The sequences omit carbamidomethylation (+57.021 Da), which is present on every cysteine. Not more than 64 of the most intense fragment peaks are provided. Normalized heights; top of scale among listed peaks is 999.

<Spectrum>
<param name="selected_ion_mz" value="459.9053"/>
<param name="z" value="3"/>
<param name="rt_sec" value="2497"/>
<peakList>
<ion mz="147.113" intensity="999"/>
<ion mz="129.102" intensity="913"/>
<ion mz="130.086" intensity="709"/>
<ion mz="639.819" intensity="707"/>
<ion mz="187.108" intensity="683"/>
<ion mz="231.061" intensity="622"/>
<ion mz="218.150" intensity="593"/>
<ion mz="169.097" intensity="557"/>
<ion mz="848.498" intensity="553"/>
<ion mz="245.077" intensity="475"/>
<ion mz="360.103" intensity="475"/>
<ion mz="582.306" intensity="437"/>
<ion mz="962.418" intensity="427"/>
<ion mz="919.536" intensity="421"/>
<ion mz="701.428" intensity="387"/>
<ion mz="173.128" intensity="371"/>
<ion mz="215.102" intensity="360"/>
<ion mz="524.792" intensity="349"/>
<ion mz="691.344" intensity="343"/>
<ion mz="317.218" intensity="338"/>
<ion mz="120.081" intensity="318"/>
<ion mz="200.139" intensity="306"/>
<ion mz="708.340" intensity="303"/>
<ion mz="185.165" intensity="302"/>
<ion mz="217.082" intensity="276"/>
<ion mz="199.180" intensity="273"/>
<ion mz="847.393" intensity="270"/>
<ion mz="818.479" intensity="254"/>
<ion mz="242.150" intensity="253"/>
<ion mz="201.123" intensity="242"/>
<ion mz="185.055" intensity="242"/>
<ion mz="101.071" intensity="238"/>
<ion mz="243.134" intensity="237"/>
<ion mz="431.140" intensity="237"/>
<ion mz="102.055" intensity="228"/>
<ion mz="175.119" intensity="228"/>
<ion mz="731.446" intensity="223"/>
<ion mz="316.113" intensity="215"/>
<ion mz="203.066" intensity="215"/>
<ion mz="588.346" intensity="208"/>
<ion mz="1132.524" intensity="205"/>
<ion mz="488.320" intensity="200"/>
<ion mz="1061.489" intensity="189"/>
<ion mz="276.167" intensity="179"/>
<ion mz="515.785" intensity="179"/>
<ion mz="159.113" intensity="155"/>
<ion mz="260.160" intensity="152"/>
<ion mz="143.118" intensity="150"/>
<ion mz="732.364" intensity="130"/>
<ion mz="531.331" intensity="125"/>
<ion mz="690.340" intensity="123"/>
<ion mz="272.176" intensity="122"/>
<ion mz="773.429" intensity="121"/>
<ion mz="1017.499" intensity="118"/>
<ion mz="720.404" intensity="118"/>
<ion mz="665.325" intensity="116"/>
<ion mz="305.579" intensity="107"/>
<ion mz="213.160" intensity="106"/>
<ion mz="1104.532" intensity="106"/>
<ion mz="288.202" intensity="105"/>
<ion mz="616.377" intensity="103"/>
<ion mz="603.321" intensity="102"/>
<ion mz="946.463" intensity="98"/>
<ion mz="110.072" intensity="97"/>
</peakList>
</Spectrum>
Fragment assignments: [(147.11, "y1 +K"), (218.15, "y2 +A"), (317.22, "y3 +V"), (159.11, "y3(2+)"), (588.35, "y5 +RD"), (701.43, "y6 +I"), (848.50, "y7 +F"), (919.54, "y8 +A"), (524.79, "y9(2+) +E"), (582.31, "y10(2+) +D"), (639.82, "y11(2+) +D"), (215.10, "b2 +VD"), (946.46, "b8"), (1061.49, "b9 +D"), (129.10, "y1-H2O"), (130.09, "y1-NH3"), (200.14, "y2-H2O"), (201.12, "y2-NH3"), (515.79, "y9-H2O(2+)"), (187.11, "a2"), (203.07, "internal DD-CO"), (217.08, "internal DE-CO"), (231.06, "internal DD"), (245.08, "internal DE"), (316.11, "internal DEA"), (360.10, "internal DDE"), (431.14, "internal DDEA"), (102.06, "immonium E"), (120.08, "immonium F")]
Matches: {"VDDEAFIRDVAK": 0.99}
Monoisotopic mass: 1376.6936 Da | Precursor mass error: +0.3 ppm | Share of listed intensity explained: 63% | Bonds covered: 11 of 11 | Measured neutral mass: 1376.694 Da

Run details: Organism of origin: Mus musculus. Experimental condition: treatment: pulsed SILAC heavy lysine diet. Digested with trypsin. Fragmentation technique: HCD.